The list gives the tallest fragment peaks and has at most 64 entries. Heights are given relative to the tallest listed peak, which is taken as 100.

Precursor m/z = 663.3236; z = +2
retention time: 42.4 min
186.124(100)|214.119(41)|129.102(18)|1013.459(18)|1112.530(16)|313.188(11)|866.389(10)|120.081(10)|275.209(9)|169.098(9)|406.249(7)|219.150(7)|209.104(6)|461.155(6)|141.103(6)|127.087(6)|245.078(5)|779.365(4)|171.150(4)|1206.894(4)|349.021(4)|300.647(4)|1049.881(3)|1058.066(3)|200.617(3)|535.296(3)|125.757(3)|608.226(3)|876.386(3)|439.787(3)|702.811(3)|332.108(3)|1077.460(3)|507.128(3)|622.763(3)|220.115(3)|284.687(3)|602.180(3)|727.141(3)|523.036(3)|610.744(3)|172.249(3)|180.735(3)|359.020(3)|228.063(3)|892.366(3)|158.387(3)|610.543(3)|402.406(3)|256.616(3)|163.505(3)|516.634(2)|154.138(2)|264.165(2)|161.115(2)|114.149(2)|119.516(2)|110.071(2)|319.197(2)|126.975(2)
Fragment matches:
y2 +KK 275.209
y3 +M 406.249
y4 +E 535.296
y6 +ED 779.365
y7 +S 866.389
y8 +F 1013.459
y9 +V 1112.530
b2 +NV 214.119
b3 +V 313.188
y1-H2O 129.102
a2 186.124
internal ED 245.078
internal SED 332.108
internal SEDE 461.155
immonium F 120.081
Match: NVVFSEDEMKK (confident)
PTMs: none
Molecular formula: C57H92N14O20S
Theoretical neutral mass: 1324.6333 Da
Cleavages seen: 7 of 10
Source protein: Carbamoyl-phosphate synthase [ammonia], mitochondrial (CPS1, P31327)
Position in protein: 1140-1150
Measured neutral mass: 1324.633 Da

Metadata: The sample comes from Homo sapiens. Sample conditions: clinical group: histologically normal; time: adult; material: liver; extract: basic reversed-phase peptide fractionation; method: basic reversed-phase fractionation, LTQ Orbitrap Elite; fraction: 15. Fragmentation mode: HCD.